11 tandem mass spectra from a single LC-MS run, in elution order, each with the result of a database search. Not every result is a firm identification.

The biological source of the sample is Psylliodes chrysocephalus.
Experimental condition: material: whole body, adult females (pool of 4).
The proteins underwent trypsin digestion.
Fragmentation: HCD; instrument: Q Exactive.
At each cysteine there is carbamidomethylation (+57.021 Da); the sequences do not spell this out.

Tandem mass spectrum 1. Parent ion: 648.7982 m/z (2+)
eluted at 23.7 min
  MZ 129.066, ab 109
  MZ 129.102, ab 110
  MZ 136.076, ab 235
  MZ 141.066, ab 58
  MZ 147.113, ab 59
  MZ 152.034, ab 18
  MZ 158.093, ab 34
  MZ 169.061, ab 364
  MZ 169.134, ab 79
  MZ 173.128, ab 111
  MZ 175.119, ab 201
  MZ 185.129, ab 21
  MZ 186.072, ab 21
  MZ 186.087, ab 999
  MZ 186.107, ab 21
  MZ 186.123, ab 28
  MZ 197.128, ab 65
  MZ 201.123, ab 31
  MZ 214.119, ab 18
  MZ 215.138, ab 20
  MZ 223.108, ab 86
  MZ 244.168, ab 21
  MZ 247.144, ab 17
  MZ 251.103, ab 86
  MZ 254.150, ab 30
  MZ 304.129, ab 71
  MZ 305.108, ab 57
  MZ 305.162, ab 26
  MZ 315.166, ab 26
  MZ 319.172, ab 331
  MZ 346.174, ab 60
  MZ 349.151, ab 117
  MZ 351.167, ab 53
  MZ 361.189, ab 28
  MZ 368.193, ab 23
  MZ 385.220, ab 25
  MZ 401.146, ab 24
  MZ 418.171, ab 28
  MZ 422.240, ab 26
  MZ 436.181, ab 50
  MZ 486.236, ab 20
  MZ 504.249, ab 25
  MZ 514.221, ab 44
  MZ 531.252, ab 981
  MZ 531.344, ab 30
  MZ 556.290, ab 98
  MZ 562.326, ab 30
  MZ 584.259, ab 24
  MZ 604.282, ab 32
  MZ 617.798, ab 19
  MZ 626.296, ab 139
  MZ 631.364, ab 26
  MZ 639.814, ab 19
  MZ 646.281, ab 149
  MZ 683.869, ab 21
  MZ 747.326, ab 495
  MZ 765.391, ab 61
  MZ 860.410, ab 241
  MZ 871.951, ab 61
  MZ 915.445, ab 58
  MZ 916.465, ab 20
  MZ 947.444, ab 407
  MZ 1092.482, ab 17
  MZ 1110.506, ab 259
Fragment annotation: y1+ 175.119, y3+ 319.172, y5+ 531.252, y6+ 646.281, y7+ 747.326, y8+ 860.410, y9+ 947.444, y10+ 1110.506, b2+ 186.087, b3+ 349.151, b4+ 436.181, y5-NH3+ 514.221, b2-NH3+ 169.061, b4-H2O+ 418.171, a2+ 158.093, int. SL-CO 173.128, int. LT-H2O 197.128, int. SL 201.123, int. LT 215.138, int. YS-CO 223.108, int. YS 251.103, immonium Y 136.076
Potential peptides:
1) GQYSLTDPDGSR with an M+1 precursor (0.99)
PTMs: none
Calculated monoisotopic mass: 1294.5790 Da
Bonds covered: 8 of 11
Precursor neutral mass: 1295.582 Da (M+1 peak)

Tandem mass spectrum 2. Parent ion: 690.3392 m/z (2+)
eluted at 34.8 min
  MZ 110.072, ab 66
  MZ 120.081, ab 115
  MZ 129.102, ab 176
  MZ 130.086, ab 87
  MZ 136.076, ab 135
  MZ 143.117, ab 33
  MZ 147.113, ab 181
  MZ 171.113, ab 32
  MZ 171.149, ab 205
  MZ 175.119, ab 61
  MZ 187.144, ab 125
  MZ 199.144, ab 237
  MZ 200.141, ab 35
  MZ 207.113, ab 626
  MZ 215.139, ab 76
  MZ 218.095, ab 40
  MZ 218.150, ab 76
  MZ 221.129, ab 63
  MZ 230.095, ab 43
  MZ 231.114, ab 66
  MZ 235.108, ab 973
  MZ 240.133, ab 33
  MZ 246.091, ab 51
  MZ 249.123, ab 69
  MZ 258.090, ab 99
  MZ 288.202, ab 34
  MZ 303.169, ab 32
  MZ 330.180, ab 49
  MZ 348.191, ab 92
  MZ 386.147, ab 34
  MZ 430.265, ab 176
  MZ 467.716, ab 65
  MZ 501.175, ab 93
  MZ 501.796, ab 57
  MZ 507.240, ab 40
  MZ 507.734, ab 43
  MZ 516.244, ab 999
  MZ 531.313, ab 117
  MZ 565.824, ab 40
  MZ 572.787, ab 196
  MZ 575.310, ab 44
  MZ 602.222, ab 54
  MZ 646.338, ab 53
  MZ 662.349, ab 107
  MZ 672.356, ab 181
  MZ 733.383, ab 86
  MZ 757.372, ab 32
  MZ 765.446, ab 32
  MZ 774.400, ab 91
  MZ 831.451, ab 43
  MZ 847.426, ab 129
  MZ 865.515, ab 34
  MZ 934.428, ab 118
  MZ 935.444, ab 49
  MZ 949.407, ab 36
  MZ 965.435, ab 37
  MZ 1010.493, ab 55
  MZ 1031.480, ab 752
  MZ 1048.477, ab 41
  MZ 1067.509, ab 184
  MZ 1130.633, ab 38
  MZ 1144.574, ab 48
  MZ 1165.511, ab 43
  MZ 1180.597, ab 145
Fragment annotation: y1+ 147.113, y4+ 430.265, y5+ 531.313, y6+ 646.338, y7+ 774.400, y8+ 934.428, y8++ 467.716, y9+ 1031.480, y9++ 516.244, y10+ 1144.574, y10++ 572.787, b2+ 235.108, b3+ 348.191, b8+ 949.407, y1-H2O+ 129.102, y1-NH3+ 130.086, y7-NH3+ 757.372, y9-H2O++ 507.240, y9-NH3++ 507.734, b3-H2O+ 330.180, a2+ 207.113, int. PC-CO 230.095, int. PC 258.090, int. PCQ 386.147, int. PCQD 501.175, int. PCQDT 602.222, immonium F 120.081
Potential peptides:
1) SFLPCQDTPSVK with an M+1 precursor (0.99)
PTMs: only the fixed ones
Calculated monoisotopic mass: 1377.6599 Da
Bonds covered: 8 of 11
Precursor neutral mass: 1378.664 Da (M+1 peak)

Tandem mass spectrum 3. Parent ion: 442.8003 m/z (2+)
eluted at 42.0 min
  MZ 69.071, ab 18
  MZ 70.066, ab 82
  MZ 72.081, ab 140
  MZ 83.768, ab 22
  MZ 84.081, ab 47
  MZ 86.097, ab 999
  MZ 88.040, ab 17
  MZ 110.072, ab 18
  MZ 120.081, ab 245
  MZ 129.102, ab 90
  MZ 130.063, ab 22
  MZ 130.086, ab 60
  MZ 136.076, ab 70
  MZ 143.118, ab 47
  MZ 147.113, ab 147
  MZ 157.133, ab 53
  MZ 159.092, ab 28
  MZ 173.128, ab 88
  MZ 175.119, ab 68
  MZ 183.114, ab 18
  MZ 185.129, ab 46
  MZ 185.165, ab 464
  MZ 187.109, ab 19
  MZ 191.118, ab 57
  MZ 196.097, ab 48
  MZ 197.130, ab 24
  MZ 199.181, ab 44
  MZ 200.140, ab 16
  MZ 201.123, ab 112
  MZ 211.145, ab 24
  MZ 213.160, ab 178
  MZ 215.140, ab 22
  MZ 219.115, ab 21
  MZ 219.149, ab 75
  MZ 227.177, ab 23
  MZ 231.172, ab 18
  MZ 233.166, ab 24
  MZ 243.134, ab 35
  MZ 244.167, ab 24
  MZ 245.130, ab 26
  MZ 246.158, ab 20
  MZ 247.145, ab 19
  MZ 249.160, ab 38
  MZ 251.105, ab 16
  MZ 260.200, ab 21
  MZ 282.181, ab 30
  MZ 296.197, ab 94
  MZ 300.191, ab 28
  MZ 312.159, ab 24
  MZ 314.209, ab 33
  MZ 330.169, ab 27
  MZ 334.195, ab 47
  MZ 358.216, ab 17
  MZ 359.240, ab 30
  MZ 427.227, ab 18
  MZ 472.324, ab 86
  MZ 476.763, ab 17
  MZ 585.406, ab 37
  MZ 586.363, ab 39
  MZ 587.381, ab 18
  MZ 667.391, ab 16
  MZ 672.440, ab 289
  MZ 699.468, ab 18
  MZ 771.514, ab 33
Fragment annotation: y1+ 175.119, y2+ 246.158, y3+ 359.240, y4+ 472.324, y5+ 585.406, y6+ 672.440, y7+ 771.514, b2+ 213.160, b3+ 300.191, b3-H2O+ 282.181, a2+ 185.165, int. IA-CO 157.133, int. SI-CO 173.128, int. SI-H2O 183.114, int. IA 185.129, int. VS 187.109, int. IL-CO 199.181, int. SI 201.123, int. IL 227.177, int. SIL-H2O 296.197, int. SIL 314.209, immonium V 72.081, immonium L/I 86.097
Potential peptides:
1) IVSILIAR (0.99)
PTMs: none
Calculated monoisotopic mass: 883.5855 Da
Precursor error: +0.6 ppm
Bonds covered: 7 of 7
Precursor neutral mass: 883.586 Da

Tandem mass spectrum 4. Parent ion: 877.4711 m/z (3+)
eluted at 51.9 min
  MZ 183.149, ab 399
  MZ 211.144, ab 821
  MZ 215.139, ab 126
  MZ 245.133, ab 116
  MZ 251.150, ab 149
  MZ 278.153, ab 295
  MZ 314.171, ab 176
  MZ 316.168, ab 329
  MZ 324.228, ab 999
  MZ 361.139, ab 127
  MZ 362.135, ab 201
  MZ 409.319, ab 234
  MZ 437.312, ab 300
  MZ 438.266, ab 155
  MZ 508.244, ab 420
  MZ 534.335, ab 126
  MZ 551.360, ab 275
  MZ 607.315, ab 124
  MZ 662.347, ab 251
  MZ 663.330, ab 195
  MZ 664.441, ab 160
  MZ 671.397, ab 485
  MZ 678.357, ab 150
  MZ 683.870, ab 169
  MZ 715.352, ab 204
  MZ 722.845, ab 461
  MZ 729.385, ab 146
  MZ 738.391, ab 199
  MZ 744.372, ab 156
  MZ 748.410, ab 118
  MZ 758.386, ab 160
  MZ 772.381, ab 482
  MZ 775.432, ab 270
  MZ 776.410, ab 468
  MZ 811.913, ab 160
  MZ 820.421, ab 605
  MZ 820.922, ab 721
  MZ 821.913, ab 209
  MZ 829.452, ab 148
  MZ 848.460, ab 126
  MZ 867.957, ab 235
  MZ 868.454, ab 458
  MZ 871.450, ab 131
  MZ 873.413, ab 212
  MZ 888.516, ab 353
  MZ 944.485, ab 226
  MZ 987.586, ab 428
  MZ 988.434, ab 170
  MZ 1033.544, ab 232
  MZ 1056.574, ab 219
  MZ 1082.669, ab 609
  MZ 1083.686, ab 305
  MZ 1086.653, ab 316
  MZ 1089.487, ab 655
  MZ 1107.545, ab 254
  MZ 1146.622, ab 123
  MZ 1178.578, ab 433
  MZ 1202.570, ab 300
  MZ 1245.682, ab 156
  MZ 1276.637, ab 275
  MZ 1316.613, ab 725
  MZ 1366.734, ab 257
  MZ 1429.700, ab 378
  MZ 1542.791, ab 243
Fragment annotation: y6+ 662.347, y7+ 775.432, y8+ 888.516, y9+ 987.586, y10+ 1086.653, b2+ 251.150, b7+ 776.410, b13++ 722.845, b14++ 772.381, b15++ 821.913, b16++ 871.450, a7+ 748.410, int. IPL 324.228
Potential peptides:
1) HLTSSHIPLNDDNVVVLITNSNVK with an M+1 precursor (0.90)
PTMs: none
Calculated monoisotopic mass: 2628.3871 Da
Bonds covered: 8 of 23
Precursor neutral mass: 2629.391 Da (M+1 peak)

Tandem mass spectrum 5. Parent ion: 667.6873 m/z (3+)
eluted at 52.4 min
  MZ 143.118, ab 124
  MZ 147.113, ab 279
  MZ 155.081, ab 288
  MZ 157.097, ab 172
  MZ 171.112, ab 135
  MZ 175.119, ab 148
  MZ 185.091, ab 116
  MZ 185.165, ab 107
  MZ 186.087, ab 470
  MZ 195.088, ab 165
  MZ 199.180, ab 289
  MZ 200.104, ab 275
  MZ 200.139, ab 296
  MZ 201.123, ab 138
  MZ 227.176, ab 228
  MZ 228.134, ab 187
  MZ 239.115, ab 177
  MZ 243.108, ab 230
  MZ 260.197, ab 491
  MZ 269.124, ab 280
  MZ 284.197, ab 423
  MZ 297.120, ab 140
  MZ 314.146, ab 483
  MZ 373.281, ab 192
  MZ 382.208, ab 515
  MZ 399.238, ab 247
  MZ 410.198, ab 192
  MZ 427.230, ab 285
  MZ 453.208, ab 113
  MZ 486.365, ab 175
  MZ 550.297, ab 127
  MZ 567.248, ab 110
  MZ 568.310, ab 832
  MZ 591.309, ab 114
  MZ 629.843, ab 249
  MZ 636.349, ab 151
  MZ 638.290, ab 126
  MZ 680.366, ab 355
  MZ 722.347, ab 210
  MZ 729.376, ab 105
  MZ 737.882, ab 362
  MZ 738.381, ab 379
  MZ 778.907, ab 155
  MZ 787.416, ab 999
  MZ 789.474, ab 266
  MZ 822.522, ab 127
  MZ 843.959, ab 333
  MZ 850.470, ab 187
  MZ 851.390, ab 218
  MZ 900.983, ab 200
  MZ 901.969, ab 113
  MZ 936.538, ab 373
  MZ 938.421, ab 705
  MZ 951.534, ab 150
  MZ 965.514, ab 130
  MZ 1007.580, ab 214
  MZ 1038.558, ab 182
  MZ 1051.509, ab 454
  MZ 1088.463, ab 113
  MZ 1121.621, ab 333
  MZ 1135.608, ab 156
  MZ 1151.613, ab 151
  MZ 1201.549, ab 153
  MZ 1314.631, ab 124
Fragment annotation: y1+ 147.113, y2+ 260.197, y3+ 373.281, y4+ 486.365, y7+ 789.474, y8+ 936.538, y9+ 1007.580, y10+ 1121.621, y11++ 629.843, y12++ 680.366, y13++ 737.882, y14++ 787.416, y15++ 843.959, y16++ 900.983, b3+ 200.104, b4+ 314.146, b5+ 427.230, y14-NH3++ 778.907, b4-NH3+ 297.120, a5+ 399.238, int. GAN 243.108, int. VDTH 453.208, y13++ M+1 738.381
Potential peptides:
1) AGANIVDTHNAFSTDIILK with an M+1 precursor (0.99)
PTMs: none
Calculated monoisotopic mass: 1999.0375 Da
Bonds covered: 14 of 18
Precursor neutral mass: 2000.040 Da (M+1 peak)

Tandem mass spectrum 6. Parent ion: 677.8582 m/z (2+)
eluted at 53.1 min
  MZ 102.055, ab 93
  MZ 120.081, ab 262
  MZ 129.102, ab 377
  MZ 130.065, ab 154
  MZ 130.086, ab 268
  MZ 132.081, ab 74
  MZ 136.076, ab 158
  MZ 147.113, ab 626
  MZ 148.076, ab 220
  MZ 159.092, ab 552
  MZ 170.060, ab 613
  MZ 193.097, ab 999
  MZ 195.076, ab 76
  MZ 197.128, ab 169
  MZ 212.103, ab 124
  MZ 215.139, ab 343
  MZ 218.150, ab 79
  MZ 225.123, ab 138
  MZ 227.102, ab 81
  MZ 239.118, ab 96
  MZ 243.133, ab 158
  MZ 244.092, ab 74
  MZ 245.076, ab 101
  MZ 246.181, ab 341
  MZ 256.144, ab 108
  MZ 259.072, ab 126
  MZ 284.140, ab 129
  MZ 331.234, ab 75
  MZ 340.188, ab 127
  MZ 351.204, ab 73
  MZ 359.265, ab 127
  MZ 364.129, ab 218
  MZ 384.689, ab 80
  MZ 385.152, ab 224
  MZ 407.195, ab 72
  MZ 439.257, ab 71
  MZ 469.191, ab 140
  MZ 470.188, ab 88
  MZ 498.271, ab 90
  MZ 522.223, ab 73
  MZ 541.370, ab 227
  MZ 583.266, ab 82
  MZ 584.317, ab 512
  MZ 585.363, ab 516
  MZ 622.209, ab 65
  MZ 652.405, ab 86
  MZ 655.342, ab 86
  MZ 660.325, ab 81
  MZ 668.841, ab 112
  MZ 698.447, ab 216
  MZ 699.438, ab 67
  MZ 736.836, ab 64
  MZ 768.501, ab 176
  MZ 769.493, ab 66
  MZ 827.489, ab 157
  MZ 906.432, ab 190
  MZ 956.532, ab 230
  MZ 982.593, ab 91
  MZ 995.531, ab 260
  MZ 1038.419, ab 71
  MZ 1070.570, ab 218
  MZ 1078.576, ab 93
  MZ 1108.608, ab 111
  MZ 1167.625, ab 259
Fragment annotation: y1+ 147.113, y2+ 246.181, y3+ 359.265, y5+ 585.363, y6+ 698.447, y7+ 827.489, y8+ 956.532, y9+ 1070.570, y10+ 1167.625, y10++ 584.317, b2+ 284.140, y1-H2O+ 129.102, y1-NH3+ 130.086, a2+ 256.144, precursor-NH3++ 668.841, int. ELP 340.188, int. PEIV 439.257, int. PNEE 470.188, immonium E 102.055, immonium W 159.092
Potential peptides:
1) WPNEELPEIVK with an M+1 precursor (0.99)
PTMs: none
Calculated monoisotopic mass: 1352.6976 Da
Bonds covered: 9 of 10
Precursor neutral mass: 1353.702 Da (M+1 peak)

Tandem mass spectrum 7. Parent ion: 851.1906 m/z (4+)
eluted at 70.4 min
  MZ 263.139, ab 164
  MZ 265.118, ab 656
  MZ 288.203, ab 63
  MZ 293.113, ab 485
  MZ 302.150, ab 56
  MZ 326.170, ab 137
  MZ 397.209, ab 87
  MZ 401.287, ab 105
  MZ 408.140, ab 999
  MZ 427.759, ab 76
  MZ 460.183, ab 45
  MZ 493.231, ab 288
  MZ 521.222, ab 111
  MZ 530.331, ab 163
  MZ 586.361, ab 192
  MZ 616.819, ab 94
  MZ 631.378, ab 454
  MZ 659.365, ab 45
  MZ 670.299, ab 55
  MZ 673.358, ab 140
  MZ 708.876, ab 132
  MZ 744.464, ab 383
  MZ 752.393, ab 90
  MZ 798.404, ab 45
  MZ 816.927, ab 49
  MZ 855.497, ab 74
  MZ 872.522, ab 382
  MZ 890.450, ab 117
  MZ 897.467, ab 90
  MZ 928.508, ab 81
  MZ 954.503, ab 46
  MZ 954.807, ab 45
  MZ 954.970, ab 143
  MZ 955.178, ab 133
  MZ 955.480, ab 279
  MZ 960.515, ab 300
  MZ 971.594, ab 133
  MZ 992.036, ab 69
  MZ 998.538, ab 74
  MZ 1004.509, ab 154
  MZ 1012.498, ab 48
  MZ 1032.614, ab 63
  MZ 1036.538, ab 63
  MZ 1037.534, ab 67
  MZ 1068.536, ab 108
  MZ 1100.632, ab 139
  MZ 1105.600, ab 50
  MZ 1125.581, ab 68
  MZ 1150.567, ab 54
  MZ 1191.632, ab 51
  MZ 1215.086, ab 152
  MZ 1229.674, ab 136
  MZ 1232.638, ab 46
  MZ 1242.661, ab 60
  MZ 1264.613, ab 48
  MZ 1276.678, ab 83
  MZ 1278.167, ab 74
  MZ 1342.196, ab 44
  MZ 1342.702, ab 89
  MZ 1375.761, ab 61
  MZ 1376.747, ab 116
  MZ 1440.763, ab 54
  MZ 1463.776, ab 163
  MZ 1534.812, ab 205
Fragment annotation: y2+ 288.203, y3+ 401.287, y4+ 530.331, y5+ 631.378, y6+ 744.464, y7+ 872.522, y8+ 971.594, y9+ 1100.632, y10+ 1229.674, y11+ 1376.747, y12+ 1463.776, y13+ 1534.812, y17++ 992.036, y19++ 1105.600, y21++ 1191.632, y24++ 1342.196, y26+++ 960.515, y28+++ 1036.538, b2+ 293.113, b3+ 408.140, b4+ 521.222, b19++ 1012.498, b21++ 1150.567, b22++ 1215.086, b23++ 1264.613, y7-NH3+ 855.497, y7-H2O++ 427.759, a2+ 265.118, a4+ 493.231, int. DIP 326.170, int. PVEA 397.209, y24++ M+1 1342.702
Potential peptides:
1) YEDIPVEATGDKVPTHIASFEEVQLTELIR with an M+2 precursor (0.99)
PTMs: none
Calculated monoisotopic mass: 3398.7246 Da
Bonds covered: 19 of 29
Precursor neutral mass: 3400.733 Da (M+2 peak)

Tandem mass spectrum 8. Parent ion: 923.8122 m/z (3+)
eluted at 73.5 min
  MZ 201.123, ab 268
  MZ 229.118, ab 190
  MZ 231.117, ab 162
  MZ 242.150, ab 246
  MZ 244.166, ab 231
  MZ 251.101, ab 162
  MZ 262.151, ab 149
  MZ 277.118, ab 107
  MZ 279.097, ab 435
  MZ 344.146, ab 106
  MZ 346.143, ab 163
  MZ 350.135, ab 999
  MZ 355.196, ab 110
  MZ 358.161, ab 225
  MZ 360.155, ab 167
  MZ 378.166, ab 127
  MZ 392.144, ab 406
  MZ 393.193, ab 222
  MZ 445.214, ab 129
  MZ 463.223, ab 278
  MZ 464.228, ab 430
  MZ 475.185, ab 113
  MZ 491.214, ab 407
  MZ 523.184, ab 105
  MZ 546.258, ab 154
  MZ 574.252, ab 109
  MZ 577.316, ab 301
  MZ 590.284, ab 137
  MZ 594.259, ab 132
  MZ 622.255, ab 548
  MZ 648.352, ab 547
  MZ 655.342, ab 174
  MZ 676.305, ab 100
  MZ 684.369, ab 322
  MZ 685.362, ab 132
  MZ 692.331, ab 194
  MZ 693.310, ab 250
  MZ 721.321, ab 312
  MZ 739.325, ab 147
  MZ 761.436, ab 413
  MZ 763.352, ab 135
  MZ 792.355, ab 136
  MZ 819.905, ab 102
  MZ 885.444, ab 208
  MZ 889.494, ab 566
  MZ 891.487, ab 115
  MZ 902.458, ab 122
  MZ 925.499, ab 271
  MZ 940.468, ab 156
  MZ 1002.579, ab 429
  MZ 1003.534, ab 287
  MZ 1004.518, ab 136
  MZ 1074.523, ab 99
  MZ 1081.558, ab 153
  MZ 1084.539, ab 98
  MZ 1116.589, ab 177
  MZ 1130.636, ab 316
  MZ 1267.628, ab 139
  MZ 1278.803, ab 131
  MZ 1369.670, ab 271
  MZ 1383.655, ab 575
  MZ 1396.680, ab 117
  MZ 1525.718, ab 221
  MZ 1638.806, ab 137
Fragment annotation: y2+ 262.151, y3+ 393.193, y4+ 464.228, y5+ 577.316, y6+ 648.352, y7+ 761.436, y8+ 889.494, y9+ 1002.579, y10+ 1130.636, b2+ 229.118, b3+ 358.161, b6+ 684.369, b10+ 1081.558, b12+ 1267.628, b13+ 1396.680, b14+ 1525.718, b14++ 763.352, b15+ 1638.806, b15++ 819.905, b17++ 940.468, b18++ 1004.518, a2+ 201.123
Potential peptides:
1) DIEVARPQTAGEEELQLQLALAMSR with an M+1 precursor (0.99)
PTMs: none
Calculated monoisotopic mass: 2767.4174 Da
Bonds covered: 16 of 24
Precursor neutral mass: 2768.415 Da (M+1 peak)

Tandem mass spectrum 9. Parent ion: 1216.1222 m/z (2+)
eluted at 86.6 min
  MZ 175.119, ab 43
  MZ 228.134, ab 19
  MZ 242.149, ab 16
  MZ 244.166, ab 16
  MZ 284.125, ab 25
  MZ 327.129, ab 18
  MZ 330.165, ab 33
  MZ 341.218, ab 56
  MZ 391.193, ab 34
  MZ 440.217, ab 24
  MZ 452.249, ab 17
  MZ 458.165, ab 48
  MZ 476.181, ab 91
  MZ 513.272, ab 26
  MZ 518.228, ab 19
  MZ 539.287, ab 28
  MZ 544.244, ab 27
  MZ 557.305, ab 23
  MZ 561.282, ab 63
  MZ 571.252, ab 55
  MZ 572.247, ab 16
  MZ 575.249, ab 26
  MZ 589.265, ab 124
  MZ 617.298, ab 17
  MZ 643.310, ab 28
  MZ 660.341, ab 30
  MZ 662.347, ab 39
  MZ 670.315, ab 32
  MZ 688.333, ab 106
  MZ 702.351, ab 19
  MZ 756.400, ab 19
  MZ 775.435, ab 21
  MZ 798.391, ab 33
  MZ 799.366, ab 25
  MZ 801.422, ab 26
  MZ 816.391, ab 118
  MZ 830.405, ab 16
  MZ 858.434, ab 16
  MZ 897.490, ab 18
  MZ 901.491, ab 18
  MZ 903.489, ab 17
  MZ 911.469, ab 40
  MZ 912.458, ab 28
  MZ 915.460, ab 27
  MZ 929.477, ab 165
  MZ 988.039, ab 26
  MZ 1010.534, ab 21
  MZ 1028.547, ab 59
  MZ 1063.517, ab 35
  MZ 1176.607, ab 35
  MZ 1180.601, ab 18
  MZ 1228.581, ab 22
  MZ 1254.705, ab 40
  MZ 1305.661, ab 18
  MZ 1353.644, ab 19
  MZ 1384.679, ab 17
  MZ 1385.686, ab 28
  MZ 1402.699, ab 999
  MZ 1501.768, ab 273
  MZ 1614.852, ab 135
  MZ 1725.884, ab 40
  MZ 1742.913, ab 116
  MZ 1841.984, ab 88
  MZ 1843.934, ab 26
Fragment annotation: y1+ 175.119, y3+ 391.193, y6+ 662.347, y7+ 775.435, y8+ 903.489, y9+ 1063.517, y10+ 1176.607, y12+ 1402.699, y13+ 1501.768, y14+ 1614.852, y15+ 1742.913, y16+ 1841.984, b5+ 476.181, b6+ 589.265, b7+ 688.333, b8+ 816.391, b9+ 929.477, b10+ 1028.547, y12-H2O+ 1384.679, y15-NH3+ 1725.884, b5-H2O+ 458.165, b6-H2O+ 571.252, b8-NH3+ 799.366, b9-H2O+ 911.469, b9-NH3+ 912.458, b10-H2O+ 1010.534, a7+ 660.341, int. VQ 228.134, int. QL 242.149, int. SEI 330.165, int. IVQ 341.218, y12-H2O+ M+1 1385.686
Potential peptides:
1) AGMSEIVQLVPELCQLTGLTDR with an M+1 precursor (0.99)
PTMs: only the fixed ones
Calculated monoisotopic mass: 2429.2294 Da
Bonds covered: 13 of 21
Precursor neutral mass: 2430.230 Da (M+1 peak)

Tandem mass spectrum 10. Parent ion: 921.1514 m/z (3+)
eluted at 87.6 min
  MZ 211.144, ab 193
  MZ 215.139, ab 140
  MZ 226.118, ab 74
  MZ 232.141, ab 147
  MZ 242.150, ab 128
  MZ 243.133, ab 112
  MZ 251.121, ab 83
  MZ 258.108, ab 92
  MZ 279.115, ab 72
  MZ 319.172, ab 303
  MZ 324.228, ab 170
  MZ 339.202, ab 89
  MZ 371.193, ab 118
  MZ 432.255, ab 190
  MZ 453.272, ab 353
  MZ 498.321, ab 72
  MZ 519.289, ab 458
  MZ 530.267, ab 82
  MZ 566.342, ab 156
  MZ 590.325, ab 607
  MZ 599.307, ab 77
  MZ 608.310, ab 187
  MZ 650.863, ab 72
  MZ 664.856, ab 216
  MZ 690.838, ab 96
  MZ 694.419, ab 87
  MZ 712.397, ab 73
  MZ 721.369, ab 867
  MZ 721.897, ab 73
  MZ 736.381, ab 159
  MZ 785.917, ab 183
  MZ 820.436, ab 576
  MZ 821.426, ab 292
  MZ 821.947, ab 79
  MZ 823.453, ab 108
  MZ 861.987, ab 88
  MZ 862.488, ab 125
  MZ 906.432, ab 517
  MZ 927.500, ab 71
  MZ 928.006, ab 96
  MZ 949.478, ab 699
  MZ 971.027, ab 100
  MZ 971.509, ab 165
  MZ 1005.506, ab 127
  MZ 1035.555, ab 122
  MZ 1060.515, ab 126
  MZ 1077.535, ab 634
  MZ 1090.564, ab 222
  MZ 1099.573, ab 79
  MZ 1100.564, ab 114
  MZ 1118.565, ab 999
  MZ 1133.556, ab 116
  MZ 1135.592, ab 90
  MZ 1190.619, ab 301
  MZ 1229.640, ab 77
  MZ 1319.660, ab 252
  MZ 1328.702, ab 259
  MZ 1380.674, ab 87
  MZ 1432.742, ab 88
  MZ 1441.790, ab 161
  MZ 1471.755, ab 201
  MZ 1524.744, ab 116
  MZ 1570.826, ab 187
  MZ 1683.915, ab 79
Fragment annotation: y2+ 232.141, y3+ 319.172, y4+ 432.255, y5+ 519.289, y6+ 590.325, y7+ 721.369, y8+ 820.436, y9+ 949.478, y10+ 1077.535, y11+ 1190.619, y12+ 1319.660, y13+ 1432.742, y15++ 821.947, b2+ 279.115, b10+ 1118.565, b11++ 608.310, b12+ 1328.702, b12++ 664.856, b13+ 1441.790, b14+ 1570.826, b14++ 785.917, b15+ 1683.915, y10-NH3+ 1060.515, y10-H2O++ 530.267, b10-H2O+ 1100.564, b11-H2O++ 599.307, b13-H2O++ 712.397, a2+ 251.121, a10+ 1090.564, int. LP 211.144, int. LE-CO 215.139, int. LQ 242.150, int. LE 243.133, int. QE 258.108, int. LPL 324.228, int. ELQ 371.193, int. PLLE 453.272
Potential peptides:
1) FMASLRDPSLPLLELQEVMASISGR with an M+1 precursor (0.99)
PTMs: none
Calculated monoisotopic mass: 2759.4350 Da
Bonds covered: 15 of 24
Precursor neutral mass: 2760.432 Da (M+1 peak)

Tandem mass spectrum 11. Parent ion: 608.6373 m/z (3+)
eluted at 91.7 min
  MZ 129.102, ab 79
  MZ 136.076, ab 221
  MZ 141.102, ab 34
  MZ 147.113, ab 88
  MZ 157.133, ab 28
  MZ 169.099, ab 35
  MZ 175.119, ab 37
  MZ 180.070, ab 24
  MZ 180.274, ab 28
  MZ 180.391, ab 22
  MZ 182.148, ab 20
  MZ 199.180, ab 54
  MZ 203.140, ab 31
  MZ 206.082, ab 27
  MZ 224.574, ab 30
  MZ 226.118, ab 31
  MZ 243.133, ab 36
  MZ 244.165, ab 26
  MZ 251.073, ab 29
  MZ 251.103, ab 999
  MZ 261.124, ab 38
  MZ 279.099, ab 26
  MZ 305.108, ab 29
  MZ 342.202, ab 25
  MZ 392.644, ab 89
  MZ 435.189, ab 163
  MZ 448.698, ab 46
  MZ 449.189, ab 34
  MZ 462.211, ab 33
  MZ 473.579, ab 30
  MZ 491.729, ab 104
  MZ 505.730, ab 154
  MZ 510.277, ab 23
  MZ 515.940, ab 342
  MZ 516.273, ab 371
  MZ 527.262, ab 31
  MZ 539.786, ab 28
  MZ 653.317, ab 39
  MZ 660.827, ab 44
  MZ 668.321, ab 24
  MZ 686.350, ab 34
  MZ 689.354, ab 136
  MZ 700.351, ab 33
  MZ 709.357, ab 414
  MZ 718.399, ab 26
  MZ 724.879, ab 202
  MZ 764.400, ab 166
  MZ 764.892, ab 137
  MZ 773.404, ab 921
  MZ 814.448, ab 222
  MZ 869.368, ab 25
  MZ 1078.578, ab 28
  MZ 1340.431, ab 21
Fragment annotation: -
Potential peptides: unidentified
Precursor neutral mass: 1822.890 Da